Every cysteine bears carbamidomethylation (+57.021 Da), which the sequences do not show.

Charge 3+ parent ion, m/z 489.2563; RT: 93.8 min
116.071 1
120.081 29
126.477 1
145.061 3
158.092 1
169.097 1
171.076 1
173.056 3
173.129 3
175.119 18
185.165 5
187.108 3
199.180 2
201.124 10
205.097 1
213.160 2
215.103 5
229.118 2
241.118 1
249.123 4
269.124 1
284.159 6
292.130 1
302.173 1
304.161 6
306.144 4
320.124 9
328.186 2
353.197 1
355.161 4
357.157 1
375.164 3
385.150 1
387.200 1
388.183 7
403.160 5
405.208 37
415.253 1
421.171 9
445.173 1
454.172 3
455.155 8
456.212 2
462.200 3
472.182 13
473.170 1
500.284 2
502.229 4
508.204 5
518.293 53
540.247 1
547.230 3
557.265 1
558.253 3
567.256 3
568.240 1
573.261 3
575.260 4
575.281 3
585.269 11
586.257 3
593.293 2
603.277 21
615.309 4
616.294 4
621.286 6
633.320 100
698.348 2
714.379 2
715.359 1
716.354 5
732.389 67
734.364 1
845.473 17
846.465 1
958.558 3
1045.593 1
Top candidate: DGFTSIIVDITER
How sure: very high, 99%
Modifications: none; Formula: C64H104N16O23; Mass error: +0.7 ppm; Matched intensity: 83%; Bond coverage: 11 of 12; Protein match: Ran guanine nucleotide release factor (SMACR_05916, A0A8S8ZTW3); Position in protein: 42-54; Protein's organism: Sordaria macrospora; Observed mass: 1464.747 Da
Fragment ions:
imm F: 120.081
a2: 145.061
y1-NH3: 158.092
b2: 173.056
int(SI-CO): 173.129
y1: 175.119
int(IV-CO): 185.165
int(VD-CO): 187.108
int(SI): 201.124
int(GF): 205.097
int(IV): 213.160
int(VD): 215.103
int(DI): 229.118
int(FT): 249.123
int(TSI-H2O): 284.159
a3: 292.130
int(TSI): 302.173
y2: 304.161
int(GFT): 306.144
b3: 320.124
int(IVD): 328.186
y3-H2O: 387.200
y3-NH3: 388.183
b4-H2O: 403.160
y3: 405.208
int(TSII): 415.253
b4: 421.171
y4-H2O: 500.284
b5: 508.204
y4: 518.293
a6: 593.293
b6-H2O: 603.277
y5-H2O: 615.309
y5-NH3: 616.294
b6: 621.286
y5: 633.320
y6-H2O: 714.379
y6-NH3: 715.359
b7-H2O: 716.354
y6: 732.389
y7: 845.473
y8: 958.558
y9: 1045.593

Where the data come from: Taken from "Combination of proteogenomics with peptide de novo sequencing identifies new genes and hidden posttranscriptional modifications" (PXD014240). The sample derives from Sordaria macrospora. The sample: strain: R19027 (wild type); genotype: wild type; genome: PRJNA391581; material: mycelium; time: 7 days; medium: BMM liquid medium; method: trypsin digestion, pH 8. The digesting enzyme was trypsin.